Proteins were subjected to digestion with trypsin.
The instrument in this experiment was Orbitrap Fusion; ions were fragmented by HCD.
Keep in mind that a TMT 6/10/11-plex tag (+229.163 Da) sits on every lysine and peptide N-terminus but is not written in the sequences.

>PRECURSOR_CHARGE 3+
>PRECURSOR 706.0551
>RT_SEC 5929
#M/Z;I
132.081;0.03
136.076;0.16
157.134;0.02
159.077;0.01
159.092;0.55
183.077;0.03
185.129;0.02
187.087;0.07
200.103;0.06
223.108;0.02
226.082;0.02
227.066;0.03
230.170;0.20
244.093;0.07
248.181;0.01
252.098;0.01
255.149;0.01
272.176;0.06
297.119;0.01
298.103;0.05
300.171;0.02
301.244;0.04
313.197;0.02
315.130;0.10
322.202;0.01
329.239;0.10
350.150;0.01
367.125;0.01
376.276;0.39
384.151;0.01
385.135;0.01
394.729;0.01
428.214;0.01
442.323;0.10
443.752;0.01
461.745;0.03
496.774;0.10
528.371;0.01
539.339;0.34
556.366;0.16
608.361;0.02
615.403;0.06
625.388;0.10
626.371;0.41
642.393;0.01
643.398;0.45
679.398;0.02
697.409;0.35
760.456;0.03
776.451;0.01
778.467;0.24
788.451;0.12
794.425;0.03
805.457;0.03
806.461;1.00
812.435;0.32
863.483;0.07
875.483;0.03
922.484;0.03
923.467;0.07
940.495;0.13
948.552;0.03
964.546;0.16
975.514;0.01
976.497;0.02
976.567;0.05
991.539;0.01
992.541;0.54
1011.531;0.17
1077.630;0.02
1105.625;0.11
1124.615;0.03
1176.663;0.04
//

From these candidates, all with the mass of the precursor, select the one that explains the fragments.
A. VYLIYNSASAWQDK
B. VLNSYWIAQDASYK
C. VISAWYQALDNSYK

B = VLNSYWIAQDASYK. Matched b and y ion counts: 2 for A, 16 for B and 5 for C.

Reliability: 99%
Labelled peaks: 136.076 (imm. Y), 157.134 (int(IA-CO)), 159.077 (int(AS)), 159.092 (imm. W), 185.129 (int(IA)), 200.103 (int(AQ)), 230.170 (whole tag), 244.093 (int(QD)), 272.176 (int(WI-CO)), 300.171 (int(WI)), 301.244 (a1), 315.130 (int(AQD)), 329.239 (b1), 350.150 (int(YW)), 376.276 (y1), 428.214 (int(IAQD)), 442.323 (b2), 461.745 (y6-H2O++), 528.371 (a3), 539.339 (y2), 556.366 (b3), 608.361 (y3-H2O), 615.403 (a4), 625.388 (b4-H2O), 626.371 (y3), 643.398 (b4), 679.398 (y4-H2O), 697.409 (y4), 778.467 (a5), 788.451 (b5-H2O), 794.425 (y5-H2O), 806.461 (b5), 812.435 (y5), 922.484 (y6-H2O), 923.467 (y6-NH3), 940.495 (y6), 964.546 (a6), 975.514 (b6-NH3), 992.541 (b6), 1011.531 (y7), 1077.630 (a7), 1105.625 (b7), 1124.615 (y8), 1176.663 (b8)